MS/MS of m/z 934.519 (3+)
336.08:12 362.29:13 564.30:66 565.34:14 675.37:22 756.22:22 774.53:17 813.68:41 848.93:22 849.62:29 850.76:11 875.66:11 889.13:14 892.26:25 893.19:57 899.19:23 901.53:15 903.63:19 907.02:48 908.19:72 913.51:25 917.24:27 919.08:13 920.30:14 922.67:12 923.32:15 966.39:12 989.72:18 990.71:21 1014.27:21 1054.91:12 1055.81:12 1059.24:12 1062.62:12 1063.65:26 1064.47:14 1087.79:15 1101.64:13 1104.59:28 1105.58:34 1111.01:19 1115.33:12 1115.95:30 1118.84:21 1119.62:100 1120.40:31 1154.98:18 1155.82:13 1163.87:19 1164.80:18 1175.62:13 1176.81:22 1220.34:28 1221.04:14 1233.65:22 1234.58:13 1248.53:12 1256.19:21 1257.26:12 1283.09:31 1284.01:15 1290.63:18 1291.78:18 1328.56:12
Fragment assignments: none
Ranked matches: no reliable match
Neutral mass: 2800.535 Da

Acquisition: The sample was sourced from Mus musculus. enzyme=trypsin. Recorded with CID fragmentation (instrument: LTQ Orbitrap Elite). Fragments were measured at unit resolution, so match them within 0.5 m/z.